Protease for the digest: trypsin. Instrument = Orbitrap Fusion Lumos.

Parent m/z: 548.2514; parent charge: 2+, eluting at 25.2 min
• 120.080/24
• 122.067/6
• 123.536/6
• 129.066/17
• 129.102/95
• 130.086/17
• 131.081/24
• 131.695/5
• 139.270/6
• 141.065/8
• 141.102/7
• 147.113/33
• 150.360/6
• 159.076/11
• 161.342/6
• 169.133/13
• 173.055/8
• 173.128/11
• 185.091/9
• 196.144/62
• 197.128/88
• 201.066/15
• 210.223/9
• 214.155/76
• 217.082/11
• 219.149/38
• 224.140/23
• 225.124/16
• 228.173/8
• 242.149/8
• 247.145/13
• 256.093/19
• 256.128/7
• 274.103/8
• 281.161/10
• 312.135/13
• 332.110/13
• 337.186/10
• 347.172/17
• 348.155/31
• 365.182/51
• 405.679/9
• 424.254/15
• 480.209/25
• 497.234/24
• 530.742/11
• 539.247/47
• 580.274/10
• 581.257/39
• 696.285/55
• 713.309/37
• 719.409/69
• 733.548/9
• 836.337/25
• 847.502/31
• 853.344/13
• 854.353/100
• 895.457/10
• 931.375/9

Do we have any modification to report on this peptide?
Yes, the peptide carries dioxidation on W8.

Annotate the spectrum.
147.11 [y1], 365.18 [y2], 480.21 [y3], 581.26 [y4], 696.29 [y5], 854.35 [y7], 242.15 [b2], 129.10 [y1-H2O], 130.09 [y1-NH3], 347.17 [y2-H2O], 348.16 [y2-NH3], 836.34 [y7-H2O], 224.14 [b2-H2O], 225.12 [b2-NH3], 281.16 [b3-H2O], 497.23 [b5-H2O], 713.31 [b7-H2O], 931.38 [b8-H2O], 214.16 [a2], 539.25 [precursor-H2O++], 131.08 [internal GT-CO], 141.07 [internal GT-H2O], 159.08 [internal GT], 217.08 [internal TD], 256.09 [internal GTD-H2O], 274.10 [internal GTD], 332.11 [internal DTD]

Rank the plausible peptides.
{"QIGTDTDW[Dioxidation]K": "strong, 90%"}

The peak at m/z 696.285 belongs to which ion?
At m/z 696.285: y5, corresponding to the last 5 residues (DTDWK), charge 1+.